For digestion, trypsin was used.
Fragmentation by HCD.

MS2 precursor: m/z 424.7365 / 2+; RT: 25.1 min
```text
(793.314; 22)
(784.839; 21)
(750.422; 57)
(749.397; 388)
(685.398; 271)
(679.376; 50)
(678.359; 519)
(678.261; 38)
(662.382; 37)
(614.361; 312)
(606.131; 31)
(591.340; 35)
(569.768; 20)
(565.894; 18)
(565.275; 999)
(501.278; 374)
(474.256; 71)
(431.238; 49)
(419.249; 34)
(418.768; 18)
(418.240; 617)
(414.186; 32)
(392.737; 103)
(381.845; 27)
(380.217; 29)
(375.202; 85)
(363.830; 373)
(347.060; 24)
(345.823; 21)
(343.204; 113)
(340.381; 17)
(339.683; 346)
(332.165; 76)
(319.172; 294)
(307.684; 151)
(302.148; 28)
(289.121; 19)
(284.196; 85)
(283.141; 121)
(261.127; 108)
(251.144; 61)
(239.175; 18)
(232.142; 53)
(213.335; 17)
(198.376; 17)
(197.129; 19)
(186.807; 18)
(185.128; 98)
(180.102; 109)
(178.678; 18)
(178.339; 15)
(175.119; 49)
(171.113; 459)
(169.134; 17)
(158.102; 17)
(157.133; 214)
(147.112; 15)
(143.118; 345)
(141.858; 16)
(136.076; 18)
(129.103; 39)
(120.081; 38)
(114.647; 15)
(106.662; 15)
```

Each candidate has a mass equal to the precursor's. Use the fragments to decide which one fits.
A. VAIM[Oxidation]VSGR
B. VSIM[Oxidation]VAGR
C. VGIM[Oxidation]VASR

A, peptide VAIM[Oxidation]VSGR. Totals of matched b and y ions: 12 for A, 4 for B and 3 for C.

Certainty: 99%
Annotated peaks: 175.12 y1, 232.14 y2, 319.17 y3, 418.24 y4, 565.28 y5, 283.14 y5^2, 678.36 y6, 339.68 y6^2, 749.40 y7, 375.20 y7^2, 171.11 b2, 284.20 b3, 302.15 y3-17, 501.28 y5-64, 251.14 y5-64^2, 614.36 y6-64, 307.68 y6-64^2, 685.40 y7-64, 343.20 y7-64^2, 143.12 a2, 392.74 parent-64^2, 157.13 AI-28 internal, 185.13 AI internal, 261.13 IM[Oxidation] internal, 332.17 AIM[Oxidation] internal